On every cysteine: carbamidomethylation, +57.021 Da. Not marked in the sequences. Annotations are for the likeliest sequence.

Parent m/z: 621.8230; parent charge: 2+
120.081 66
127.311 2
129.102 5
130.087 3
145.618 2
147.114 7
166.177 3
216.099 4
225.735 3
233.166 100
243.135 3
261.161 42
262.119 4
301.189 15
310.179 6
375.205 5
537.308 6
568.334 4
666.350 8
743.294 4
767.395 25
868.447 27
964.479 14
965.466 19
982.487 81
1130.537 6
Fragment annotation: 120.081 = F immonium | 129.102 = y1-H2O | 130.087 = y1-NH3 | 147.114 = y1 | 216.099 = internal NT | 233.166 = a2 | 261.161 = b2 | 262.119 = internal FN | 310.179 = y2 | 375.205 = b3 | 537.308 = y4 | 666.350 = y5 | 767.395 = y6 | 868.447 = y7 | 964.479 = y8-H2O | 965.466 = y8-NH3 | 982.487 = y8
Putative peptide: LFNTTENLYK
Probability: 99%
Next best: none
Monoisotopic mass: 1241.6292 Da
Mass error: +1.8 ppm
Explained intensity: 91%
Cleavages seen: 7 of 9

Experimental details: Sample source (organism): Homo sapiens. The peptide ions were fragmented by HCD.